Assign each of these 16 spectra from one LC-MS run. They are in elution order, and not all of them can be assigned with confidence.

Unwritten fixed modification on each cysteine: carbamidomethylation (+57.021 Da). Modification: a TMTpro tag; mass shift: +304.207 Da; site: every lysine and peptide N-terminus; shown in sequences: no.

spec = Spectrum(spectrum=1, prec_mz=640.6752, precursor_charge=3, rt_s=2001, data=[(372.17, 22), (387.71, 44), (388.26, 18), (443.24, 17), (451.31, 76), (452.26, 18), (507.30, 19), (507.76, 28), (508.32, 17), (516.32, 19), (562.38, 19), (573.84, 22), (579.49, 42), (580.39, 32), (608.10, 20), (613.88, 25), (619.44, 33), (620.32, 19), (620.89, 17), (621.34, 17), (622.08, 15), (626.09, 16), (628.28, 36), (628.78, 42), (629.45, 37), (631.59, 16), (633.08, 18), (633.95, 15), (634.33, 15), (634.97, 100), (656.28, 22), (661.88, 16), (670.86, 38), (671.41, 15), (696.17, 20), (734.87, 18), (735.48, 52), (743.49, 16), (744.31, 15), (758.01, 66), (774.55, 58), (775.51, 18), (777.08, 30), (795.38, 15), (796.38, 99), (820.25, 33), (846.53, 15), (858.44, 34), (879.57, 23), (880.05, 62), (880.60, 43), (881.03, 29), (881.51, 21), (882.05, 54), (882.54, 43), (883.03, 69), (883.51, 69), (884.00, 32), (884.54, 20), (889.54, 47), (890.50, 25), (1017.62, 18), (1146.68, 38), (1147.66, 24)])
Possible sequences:
- NLNQDQEHGQ(deam)K, 0.90
Matched peaks: 451.31 (y1), 516.32 (y6++), 573.84 (y7++ or b7++), 619.44 (y3-H2O), 634.97 (precursor-H2O+++), 661.88 (b9-H2O++), 670.86 (b9++), 735.48 (b10++), 774.55 (y4 or b4), 889.54 (b5), 890.50 (b5 isotope), 1017.62 (b6), 1146.68 (y7 or b7)

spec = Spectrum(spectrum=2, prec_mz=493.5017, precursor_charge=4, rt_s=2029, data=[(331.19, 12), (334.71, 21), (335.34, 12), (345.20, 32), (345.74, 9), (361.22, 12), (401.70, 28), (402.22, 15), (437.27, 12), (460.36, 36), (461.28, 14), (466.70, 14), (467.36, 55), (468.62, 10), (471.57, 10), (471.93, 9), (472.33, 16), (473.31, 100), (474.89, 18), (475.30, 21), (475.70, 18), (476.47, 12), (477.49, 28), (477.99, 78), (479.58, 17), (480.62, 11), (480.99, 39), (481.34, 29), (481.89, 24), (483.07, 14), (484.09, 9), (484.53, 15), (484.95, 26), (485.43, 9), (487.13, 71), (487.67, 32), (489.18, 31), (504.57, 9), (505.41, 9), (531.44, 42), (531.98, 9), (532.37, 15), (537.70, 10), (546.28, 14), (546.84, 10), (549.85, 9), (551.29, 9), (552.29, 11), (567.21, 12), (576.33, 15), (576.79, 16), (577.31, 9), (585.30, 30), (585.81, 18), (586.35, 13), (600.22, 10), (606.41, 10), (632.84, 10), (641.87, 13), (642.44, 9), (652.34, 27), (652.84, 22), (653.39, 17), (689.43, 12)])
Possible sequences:
- SCHLAM(ox)APN(deam)HAVVSR, 0.90
Matched peaks: 345.20 (b3++), 361.22 (y3), 460.36 (y4), 461.28 (y4 isotope), 480.99 (b10+++), 489.18 (precursor-H2O++++), 531.44 (y5), 546.28 (b7++), 549.85 (y10++), 552.29 (b2), 585.30 (y11++), 641.87 (y12++), 652.34 (b9++), 689.43 (b3)

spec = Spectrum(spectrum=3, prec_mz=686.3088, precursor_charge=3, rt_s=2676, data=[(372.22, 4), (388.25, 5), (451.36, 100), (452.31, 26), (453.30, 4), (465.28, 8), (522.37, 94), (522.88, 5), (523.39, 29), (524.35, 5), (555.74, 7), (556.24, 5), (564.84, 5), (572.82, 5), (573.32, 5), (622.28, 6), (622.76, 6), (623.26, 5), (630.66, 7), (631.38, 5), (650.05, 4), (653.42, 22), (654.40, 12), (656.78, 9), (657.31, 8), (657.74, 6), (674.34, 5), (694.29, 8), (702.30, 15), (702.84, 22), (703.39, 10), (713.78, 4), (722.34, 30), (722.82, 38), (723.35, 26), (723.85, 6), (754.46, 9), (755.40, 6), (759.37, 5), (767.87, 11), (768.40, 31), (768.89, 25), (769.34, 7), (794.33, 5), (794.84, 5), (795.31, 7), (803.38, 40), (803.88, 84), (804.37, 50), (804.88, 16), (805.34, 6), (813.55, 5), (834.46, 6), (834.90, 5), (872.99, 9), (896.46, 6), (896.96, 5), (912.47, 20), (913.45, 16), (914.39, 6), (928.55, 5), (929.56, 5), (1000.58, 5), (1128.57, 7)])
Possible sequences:
- CCESASEDCMAK via the M+1 peak, 0.99
Matched peaks: 451.36 (y1), 452.31 (y1 isotope), 465.28 (b1), 522.37 (y2), 572.82 (y7++), 622.28 (b8++), 653.42 (y3), 654.40 (y3 isotope), 702.30 (b9++), 754.46 (b3), 767.87 (b10++), 803.38 (b11++), 813.55 (y4), 912.47 (b5), 928.55 (y5), 1128.57 (b7)

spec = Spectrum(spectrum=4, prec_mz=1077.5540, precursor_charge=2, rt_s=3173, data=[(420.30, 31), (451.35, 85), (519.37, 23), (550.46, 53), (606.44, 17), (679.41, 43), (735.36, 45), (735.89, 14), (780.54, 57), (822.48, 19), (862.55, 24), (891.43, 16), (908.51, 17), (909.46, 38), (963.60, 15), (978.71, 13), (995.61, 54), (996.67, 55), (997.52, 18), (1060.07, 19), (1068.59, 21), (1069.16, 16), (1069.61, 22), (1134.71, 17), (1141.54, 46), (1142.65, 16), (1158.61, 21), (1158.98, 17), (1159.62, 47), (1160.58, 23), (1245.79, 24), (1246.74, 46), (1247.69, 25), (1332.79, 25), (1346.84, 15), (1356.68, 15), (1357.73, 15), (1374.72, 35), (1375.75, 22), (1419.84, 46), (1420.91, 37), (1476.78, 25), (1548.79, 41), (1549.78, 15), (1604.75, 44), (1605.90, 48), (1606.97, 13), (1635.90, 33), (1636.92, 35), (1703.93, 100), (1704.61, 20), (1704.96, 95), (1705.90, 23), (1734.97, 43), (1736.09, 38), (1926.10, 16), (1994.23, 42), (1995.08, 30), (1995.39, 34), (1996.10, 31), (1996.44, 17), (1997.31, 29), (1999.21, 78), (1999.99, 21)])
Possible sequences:
- DVSQ(deam)SSSYSQTEVK, 0.99
Matched peaks: 420.30 (b1), 451.35 (y1), 519.37 (b2), 550.46 (y2), 606.44 (b3), 679.41 (y3), 735.36 (b4), 780.54 (y4), 822.48 (b5), 891.43 (b6-H2O), 908.51 (y5), 909.46 (b6), 995.61 (y6), 996.67 (b7), 997.52 (b7 isotope), 1068.59 (precursor-H2O++), 1158.61 (y7), 1159.62 (b8), 1160.58 (b8 isotope), 1245.79 (y8), 1246.74 (b9), 1247.69 (b9 isotope), 1332.79 (y9), 1356.68 (b10-H2O), 1357.73 (b10-H2O isotope), 1374.72 (b10), 1375.75 (b10 isotope), 1419.84 (y10), 1420.91 (y10 isotope), 1548.79 (y11), 1549.78 (y11 isotope), 1604.75 (b12), 1605.90 (b12 isotope), 1635.90 (y12), 1636.92 (y12 isotope), 1703.93 (b13), 1734.97 (y13), 1736.09 (y13 isotope)

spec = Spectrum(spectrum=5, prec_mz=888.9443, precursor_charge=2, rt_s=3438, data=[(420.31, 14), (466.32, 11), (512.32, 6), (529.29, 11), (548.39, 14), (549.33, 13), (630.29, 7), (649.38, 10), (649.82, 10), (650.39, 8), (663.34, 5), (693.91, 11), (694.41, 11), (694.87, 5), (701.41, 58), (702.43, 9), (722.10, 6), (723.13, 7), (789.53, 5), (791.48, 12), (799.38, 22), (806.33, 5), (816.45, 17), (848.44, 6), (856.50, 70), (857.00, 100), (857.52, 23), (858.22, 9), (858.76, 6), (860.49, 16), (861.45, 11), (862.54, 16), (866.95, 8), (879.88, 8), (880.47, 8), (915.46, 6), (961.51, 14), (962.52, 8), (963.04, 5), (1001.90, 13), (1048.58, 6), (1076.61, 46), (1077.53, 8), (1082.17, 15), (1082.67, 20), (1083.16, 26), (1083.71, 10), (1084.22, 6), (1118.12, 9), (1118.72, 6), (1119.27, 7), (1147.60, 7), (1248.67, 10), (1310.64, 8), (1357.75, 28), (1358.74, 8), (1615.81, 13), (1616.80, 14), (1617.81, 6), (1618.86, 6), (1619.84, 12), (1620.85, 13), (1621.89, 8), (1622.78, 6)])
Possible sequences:
- DGWQAVDATPQER, 0.99
Matched peaks: 420.31 (b1), 512.32 (y4-NH3), 529.29 (y4), 630.29 (y5), 663.34 (b3), 701.41 (y6), 702.43 (y6 isotope), 791.48 (b4), 799.38 (y7-NH3), 816.45 (y7), 862.54 (b5), 879.88 (precursor-H2O++), 915.46 (y8), 961.51 (b6), 962.52 (b6 isotope), 1048.58 (a7), 1076.61 (b7), 1077.53 (b7 isotope), 1147.60 (b8), 1248.67 (b9), 1357.75 (y12), 1358.74 (y12 isotope)

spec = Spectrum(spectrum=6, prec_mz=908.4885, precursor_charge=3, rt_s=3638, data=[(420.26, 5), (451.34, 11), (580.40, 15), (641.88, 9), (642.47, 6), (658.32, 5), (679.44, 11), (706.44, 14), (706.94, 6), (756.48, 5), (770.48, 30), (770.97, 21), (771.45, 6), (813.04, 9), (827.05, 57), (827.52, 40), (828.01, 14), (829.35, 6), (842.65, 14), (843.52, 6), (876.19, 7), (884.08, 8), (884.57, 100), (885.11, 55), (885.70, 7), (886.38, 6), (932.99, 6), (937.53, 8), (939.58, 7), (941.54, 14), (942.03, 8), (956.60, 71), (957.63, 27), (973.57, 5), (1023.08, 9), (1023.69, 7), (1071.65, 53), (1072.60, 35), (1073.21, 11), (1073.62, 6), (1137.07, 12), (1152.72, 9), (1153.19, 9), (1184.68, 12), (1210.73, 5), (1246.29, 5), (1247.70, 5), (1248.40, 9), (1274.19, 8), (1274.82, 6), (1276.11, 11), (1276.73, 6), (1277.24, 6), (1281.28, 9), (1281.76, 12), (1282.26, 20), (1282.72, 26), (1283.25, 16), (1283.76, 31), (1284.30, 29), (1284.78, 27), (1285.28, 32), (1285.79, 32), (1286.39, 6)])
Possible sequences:
- DTEEAKEQIN(deam)NYVEK, 0.75
- DTEEAKEQINN(deam)YVEK, 0.25
Matched peaks for the first candidate: 420.26 (b1), 451.34 (y1), 580.40 (y2), 641.88 (b6++), 679.44 (y3), 706.44 (b7++), 770.48 (b8++), 827.05 (b9++), 842.65 (y4), 843.52 (y4 isotope), 884.57 (b10++), 937.53 (y10++), 939.58 (y5-NH3), 941.54 (b11++), 956.60 (y5), 957.63 (y5 isotope), 1023.08 (b12++), 1071.65 (y6), 1137.07 (b14++), 1152.72 (y14++), 1184.68 (y7), 1282.72 (b6)

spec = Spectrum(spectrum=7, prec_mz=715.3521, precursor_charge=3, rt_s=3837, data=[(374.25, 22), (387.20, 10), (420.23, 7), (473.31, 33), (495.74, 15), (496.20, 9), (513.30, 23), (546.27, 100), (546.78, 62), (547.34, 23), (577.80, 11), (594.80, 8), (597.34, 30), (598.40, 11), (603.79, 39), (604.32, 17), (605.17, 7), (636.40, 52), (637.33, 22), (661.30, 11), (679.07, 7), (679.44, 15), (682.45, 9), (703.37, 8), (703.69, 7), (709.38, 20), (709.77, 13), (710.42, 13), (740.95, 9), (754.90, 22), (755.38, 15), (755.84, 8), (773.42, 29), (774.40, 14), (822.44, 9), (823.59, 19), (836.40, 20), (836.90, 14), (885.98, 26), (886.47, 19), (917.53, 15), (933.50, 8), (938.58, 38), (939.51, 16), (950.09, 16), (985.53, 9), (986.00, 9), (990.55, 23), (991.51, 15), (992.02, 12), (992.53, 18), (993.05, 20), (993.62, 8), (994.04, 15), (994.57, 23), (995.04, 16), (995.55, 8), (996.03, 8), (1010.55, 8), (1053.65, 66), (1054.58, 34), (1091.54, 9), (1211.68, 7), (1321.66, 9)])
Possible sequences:
- EYILN(deam)DTGCHYVGAAR, 0.99
Matched peaks: 374.25 (y4), 473.31 (y5), 495.74 (y9++), 546.27 (y10++), 594.80 (y11-H2O++), 597.34 (b2), 598.40 (b2 isotope), 603.79 (y11++), 636.40 (y6), 637.33 (y6 isotope), 661.30 (y12++), 682.45 (a3), 754.90 (b10++), 773.42 (y7), 823.59 (b4), 836.40 (b11++), 885.98 (b12++), 933.50 (y8), 938.58 (b5), 939.51 (b5 isotope), 950.09 (b14++), 985.53 (b15++), 990.55 (y9), 991.51 (y9 isotope), 1053.65 (b6), 1054.58 (b6 isotope), 1091.54 (y10), 1211.68 (b8), 1321.66 (y12)

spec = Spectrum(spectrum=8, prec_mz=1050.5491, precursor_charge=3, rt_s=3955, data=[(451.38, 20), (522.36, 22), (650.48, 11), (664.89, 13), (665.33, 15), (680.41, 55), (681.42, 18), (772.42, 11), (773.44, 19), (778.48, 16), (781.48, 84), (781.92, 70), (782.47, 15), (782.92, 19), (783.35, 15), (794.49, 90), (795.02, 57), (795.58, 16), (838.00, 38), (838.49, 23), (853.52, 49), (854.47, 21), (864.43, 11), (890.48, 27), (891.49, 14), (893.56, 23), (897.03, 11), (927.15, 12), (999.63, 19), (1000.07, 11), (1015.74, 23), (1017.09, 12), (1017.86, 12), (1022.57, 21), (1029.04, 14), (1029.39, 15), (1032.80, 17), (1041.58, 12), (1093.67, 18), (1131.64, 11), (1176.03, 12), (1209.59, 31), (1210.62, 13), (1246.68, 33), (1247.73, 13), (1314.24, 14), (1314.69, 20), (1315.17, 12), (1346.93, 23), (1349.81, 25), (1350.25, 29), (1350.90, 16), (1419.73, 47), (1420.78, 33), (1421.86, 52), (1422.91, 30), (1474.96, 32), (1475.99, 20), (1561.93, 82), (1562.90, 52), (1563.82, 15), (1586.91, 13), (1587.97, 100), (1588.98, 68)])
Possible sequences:
- QVQLNQTTEQLPDQQAEDQQAK via the M+1 peak, 0.55
- QVQLNQTTEQLPDQQ(deam)AEDQQAK, 0.10
- QVQLNQTTEQLPDQ(deam)QAEDQQAK, 0.10
- QVQLN(deam)QTTEQLPDQQAEDQQAK, 0.05
Matched peaks for the first candidate: 451.38 (y1), 522.36 (y2), 650.48 (y3), 778.48 (y4), 781.48 (y11++), 794.49 (b11++), 838.00 (y12++), 893.56 (y5), 1015.74 (b6), 1017.09 (y15++), 1022.57 (y6), 1093.67 (y7), 1131.64 (y17++), 1314.24 (b20++), 1346.93 (b9), 1349.81 (y9), 1474.96 (b10), 1475.99 (b10 isotope), 1561.93 (y11), 1562.90 (y11 isotope), 1587.97 (b11), 1588.98 (b11 isotope)

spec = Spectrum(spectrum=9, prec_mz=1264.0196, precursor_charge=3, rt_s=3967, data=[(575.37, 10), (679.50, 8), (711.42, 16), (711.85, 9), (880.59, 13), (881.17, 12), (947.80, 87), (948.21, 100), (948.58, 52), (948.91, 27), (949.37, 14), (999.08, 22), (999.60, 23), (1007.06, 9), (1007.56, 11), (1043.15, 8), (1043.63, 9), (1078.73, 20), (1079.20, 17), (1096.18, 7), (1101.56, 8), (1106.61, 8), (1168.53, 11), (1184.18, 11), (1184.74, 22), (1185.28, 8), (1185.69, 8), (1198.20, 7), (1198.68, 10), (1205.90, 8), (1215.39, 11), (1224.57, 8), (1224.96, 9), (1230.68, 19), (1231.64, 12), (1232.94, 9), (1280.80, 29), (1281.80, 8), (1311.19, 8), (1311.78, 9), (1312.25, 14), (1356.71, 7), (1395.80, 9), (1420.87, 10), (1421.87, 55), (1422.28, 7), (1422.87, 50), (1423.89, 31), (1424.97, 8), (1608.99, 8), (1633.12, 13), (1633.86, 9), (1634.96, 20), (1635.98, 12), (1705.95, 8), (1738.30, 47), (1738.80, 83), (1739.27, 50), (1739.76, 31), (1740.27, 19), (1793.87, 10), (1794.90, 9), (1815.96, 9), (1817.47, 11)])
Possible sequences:
- AQAPAASAEEPKPVEAPAANSDQ(deam)TVAVKE, 0.50
- AQAPAASAEEPKPVEAPAAN(deam)SDQTVAVKE, 0.25
- AQAPAASAEEPKPVEAPAANSDQTVAVKE via the M+1 peak, 0.05
Matched peaks for the first candidate: 575.37 (b3), 679.50 (y3), 880.59 (b12++), 1007.06 (y17-H2O++), 1043.15 (b15++), 1078.73 (b16++), 1101.56 (b9), 1198.20 (b19++), 1215.39 (b28+++), 1230.68 (b10), 1231.64 (b10 isotope), 1280.80 (y19++), 1356.71 (b22++), 1395.80 (y10), 1420.87 (b23++), 1634.96 (y13), 1635.98 (y13 isotope), 1705.95 (y14)

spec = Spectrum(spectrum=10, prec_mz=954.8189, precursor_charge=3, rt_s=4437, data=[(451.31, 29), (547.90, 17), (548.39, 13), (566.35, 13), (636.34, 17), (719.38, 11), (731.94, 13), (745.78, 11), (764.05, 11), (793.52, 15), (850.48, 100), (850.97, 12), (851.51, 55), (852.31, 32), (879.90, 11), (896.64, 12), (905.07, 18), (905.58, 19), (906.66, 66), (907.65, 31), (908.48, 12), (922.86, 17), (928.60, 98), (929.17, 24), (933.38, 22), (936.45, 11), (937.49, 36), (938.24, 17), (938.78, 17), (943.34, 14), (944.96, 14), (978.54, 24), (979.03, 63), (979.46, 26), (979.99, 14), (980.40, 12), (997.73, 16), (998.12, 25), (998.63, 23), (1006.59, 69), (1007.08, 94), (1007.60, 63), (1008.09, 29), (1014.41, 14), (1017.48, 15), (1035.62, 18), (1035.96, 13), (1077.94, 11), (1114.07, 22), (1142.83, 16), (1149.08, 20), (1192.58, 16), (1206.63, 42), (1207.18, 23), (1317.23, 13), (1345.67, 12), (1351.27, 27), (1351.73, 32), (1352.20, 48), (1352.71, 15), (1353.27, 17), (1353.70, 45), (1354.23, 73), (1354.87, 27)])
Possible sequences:
- AMEVDERPTEQ(deam)YSDIGGLDK, 0.35
Matched peaks: 451.31 (y1), 548.39 (y2-H2O), 566.35 (y2), 636.34 (b3), 719.38 (y4-NH3), 731.94 (b10++), 793.52 (y5), 850.48 (b5), 906.66 (y6), 907.65 (y6 isotope), 979.03 (b14++), 979.46 (b6), 1007.08 (y15++), 1035.62 (b15++), 1114.07 (y17++), 1149.08 (b18++), 1206.63 (b19++)

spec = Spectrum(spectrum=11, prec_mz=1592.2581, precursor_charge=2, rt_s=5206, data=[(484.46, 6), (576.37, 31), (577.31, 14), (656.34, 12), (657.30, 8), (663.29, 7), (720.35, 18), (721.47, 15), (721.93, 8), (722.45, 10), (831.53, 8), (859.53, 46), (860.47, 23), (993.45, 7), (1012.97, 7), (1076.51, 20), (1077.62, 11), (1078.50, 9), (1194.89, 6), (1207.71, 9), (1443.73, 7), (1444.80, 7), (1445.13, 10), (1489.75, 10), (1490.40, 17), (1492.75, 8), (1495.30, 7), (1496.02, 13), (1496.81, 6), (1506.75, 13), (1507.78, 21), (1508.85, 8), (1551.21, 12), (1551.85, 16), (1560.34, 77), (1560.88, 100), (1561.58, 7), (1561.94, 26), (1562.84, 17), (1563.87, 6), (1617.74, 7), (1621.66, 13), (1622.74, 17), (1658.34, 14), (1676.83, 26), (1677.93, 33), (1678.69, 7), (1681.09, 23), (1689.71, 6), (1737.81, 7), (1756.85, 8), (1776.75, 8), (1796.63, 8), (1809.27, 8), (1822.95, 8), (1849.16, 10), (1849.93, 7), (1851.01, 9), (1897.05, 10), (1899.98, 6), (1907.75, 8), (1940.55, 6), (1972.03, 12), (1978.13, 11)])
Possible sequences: not identified

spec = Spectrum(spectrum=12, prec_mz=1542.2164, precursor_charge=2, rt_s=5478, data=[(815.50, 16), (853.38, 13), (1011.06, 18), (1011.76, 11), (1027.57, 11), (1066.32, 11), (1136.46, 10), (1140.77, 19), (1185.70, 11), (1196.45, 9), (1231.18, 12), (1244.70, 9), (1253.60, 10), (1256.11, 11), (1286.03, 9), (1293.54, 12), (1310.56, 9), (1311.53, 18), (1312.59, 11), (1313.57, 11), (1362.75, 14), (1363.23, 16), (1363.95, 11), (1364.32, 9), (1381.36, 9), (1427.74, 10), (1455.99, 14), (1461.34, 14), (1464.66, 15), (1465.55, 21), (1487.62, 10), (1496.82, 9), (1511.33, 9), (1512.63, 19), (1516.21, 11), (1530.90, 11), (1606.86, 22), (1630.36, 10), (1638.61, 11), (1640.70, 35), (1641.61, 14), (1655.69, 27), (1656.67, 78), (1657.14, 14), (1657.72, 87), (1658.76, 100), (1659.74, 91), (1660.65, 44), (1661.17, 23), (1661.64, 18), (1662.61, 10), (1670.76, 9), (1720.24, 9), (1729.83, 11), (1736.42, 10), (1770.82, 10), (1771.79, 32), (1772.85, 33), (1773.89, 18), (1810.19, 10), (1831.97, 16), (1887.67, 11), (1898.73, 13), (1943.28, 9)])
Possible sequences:
- ENDFNPDECQPYELPDGSVVINAR via the M+1 peak, 0.50
Matched peaks: 815.50 (y8), 1027.57 (y10), 1136.46 (b7), 1140.77 (y11), 1657.72 (y15), 1658.76 (y15 isotope)

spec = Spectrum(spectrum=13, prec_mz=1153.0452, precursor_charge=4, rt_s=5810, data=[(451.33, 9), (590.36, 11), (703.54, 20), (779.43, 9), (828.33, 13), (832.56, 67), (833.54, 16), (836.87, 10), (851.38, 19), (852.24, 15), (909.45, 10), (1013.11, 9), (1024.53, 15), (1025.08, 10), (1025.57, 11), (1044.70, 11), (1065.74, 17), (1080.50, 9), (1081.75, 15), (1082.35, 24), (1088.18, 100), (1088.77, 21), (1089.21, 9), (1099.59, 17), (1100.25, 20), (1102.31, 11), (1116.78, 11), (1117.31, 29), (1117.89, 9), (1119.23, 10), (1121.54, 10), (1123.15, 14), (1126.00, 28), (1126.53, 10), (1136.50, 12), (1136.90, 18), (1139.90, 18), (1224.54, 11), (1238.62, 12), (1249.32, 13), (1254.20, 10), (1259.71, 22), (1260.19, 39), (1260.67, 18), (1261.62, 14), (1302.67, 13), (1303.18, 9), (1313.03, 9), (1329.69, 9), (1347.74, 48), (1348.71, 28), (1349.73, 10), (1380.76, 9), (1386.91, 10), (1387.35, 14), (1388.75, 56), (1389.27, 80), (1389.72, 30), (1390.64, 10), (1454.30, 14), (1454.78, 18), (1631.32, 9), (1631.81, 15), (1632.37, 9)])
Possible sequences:
- EGVIEPDTDSPQEMGDENAEITEEMMDQANDKK via the M+1 peak, 0.45
- EGVIEPDTDSPQEMGDEN(deam)AEITEEMMDQANDKK, 0.15
- EGVIEPDTDSPQEMGDENAEITEEMMDQAN(deam)DKK, 0.10
- EGVIEPDTDSPQEMGDENAEITEEMMDQ(deam)ANDKK, 0.10
Matched peaks for the first candidate: 451.33 (y1), 590.36 (b3), 703.54 (b4), 832.56 (b5), 833.54 (b5 isotope), 1013.11 (y21+++), 1044.70 (b7), 1088.18 (y23+++), 1224.54 (b20++), 1302.67 (y17++ or y29+++), 1329.69 (b10-H2O), 1347.74 (b10), 1348.71 (b10 isotope), 1387.35 (b23-H2O++), 1388.75 (y19++), 1454.30 (y20++), 1631.32 (y23++)

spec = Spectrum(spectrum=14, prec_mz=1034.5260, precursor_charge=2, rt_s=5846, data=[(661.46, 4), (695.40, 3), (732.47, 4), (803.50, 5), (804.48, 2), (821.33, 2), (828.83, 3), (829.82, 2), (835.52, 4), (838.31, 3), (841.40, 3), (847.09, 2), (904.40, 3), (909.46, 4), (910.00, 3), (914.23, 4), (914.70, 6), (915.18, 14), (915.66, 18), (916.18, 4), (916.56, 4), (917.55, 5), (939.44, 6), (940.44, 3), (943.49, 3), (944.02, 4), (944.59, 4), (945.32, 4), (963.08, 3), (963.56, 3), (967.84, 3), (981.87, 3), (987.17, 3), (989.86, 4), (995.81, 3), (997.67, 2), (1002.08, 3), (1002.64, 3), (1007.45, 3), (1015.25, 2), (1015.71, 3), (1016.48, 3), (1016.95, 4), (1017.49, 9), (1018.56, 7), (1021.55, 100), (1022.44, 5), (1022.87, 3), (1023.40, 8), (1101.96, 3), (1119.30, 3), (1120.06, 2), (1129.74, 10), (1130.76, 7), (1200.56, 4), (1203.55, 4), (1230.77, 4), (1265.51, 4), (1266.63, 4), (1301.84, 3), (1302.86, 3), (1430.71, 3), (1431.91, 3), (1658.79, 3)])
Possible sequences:
- DIQAAGGIVTAEDLNNY, 0.99
Matched peaks: 661.46 (b3), 732.47 (b4), 803.50 (b5), 804.48 (b5 isotope), 821.33 (y7-NH3), 838.31 (y7), 917.55 (b7), 939.44 (y8), 940.44 (y8 isotope), 1002.64 (a8), 1021.55 (y9-NH3), 1022.44 (y9-NH3 isotope), 1129.74 (b9), 1130.76 (b9 isotope), 1230.77 (b10), 1301.84 (b11), 1302.86 (b11 isotope)

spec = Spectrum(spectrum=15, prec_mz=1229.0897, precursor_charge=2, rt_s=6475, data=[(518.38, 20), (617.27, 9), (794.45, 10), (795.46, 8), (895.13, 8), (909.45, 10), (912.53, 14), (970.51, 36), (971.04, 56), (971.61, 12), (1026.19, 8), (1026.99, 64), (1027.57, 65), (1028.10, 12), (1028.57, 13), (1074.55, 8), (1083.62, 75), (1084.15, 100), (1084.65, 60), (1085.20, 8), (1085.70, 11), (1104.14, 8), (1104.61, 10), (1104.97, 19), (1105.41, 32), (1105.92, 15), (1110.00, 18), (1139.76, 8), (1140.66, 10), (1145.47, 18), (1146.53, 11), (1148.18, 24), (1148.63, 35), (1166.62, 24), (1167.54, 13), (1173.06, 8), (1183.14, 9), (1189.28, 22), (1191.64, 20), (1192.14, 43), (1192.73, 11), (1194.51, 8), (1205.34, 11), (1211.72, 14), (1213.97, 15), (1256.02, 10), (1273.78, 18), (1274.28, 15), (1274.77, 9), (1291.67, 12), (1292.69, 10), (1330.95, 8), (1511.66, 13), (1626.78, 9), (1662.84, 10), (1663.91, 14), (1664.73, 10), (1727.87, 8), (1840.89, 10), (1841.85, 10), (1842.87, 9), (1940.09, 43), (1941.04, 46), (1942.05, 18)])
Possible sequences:
- EISCDSGLGCQDTLVLIESG, 0.90
Matched peaks: 518.38 (y5), 617.27 (y6), 794.45 (b4), 909.45 (b5), 1074.55 (y10), 1148.63 (b8-H2O), 1166.62 (b8), 1167.54 (b8 isotope), 1291.67 (y12), 1292.69 (y12 isotope), 1511.66 (b11), 1626.78 (b12), 1663.91 (y16), 1664.73 (y16 isotope), 1727.87 (b13), 1840.89 (b14), 1841.85 (b14 isotope), 1940.09 (b15), 1941.04 (b15 isotope)

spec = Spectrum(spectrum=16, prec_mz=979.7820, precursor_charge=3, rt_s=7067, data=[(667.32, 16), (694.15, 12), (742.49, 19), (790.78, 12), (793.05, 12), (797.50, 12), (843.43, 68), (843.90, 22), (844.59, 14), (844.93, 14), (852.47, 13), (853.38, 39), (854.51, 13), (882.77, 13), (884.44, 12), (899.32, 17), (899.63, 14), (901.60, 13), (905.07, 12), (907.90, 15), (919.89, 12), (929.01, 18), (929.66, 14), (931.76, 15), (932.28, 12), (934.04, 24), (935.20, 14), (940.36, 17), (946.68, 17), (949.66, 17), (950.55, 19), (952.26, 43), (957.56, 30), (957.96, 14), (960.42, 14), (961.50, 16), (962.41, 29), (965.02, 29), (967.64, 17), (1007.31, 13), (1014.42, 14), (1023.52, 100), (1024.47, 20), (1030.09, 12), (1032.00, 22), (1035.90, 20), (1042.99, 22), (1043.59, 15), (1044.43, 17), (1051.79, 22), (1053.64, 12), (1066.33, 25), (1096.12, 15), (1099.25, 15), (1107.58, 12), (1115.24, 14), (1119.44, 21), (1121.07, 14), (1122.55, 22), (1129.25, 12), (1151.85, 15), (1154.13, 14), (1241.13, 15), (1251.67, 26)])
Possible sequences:
- ESFEGQMTEDNIEVGICNEAGFR via the M+1 peak, 0.85
Matched peaks: 797.50 (b4 or y14++), 843.43 (b12++), 853.38 (y7), 907.90 (b13++), 957.56 (b14++), 1023.52 (y9), 1024.47 (y9 isotope), 1122.55 (y10 or b17++), 1251.67 (y11)

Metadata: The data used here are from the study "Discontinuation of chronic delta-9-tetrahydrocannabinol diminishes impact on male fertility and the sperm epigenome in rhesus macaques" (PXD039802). Taxonomy: Macaca mulatta. Sample conditions: run type: fraction series; material: seminal fluid; mixed conditions: pre-THC, moderate THC, heavy THC and post-discontinuation samples plus pooled reference. Proteolytic enzyme: trypsin. Mass spectrometer used: Orbitrap Fusion. Fragment masses are of low resolution, good to about 0.5 m/z.